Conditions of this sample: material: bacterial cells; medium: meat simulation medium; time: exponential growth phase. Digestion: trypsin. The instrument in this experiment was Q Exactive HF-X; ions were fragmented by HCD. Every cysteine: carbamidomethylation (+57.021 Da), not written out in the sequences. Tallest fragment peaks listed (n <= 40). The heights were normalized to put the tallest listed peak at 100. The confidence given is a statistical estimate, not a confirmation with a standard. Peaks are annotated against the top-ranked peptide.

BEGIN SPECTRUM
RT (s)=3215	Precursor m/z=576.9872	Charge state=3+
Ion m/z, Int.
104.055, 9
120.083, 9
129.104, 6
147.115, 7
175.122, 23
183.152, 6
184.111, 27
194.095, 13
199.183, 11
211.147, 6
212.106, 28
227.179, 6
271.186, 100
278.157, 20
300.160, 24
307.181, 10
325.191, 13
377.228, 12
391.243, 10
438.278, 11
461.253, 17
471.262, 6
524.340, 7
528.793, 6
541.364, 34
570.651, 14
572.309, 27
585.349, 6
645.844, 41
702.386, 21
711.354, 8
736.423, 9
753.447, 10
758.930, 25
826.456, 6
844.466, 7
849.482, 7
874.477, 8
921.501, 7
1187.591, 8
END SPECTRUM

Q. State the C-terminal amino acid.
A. Arginine, symbol R.

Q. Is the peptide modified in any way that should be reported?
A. Yes, this peptide has cyclisation to pyroglutamate on the N-terminus.

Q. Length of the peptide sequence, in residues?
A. 15 residues.

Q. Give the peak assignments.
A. 175.12 = y1 +R, 541.36 = y4 +PIR, 271.19 = y4++, 753.45 = y6 +PD, 377.23 = y6++, 528.79 = y9++ +ATM, 572.31 = y10++ +S, 645.84 = y11++ +F, 702.39 = y12++ +L, 758.93 = y13++ +L, 524.34 = y4-NH3, 736.42 = y6-NH3, 183.15 = PI-CO internal, 199.18 = LL-CO internal, 211.15 = PI internal, 227.18 = LL internal, 104.06 = M immonium, 120.08 = F immonium

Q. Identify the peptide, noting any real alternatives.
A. (pyro)-QTLLFSATMPDPIRR
Match confidence: good
Could also be: -

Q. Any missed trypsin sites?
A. Total missed: 1 (after R14).

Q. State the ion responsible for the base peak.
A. You are looking at y4++ at m/z 271.186, which corresponds to the last 4 residues (PIRR), charge 2+.

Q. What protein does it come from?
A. DEAD-box ATP-dependent RNA helicase CshA (cshA, A0A2X0QDV6, Brochothrix thermosphacta), residues 177 to 191.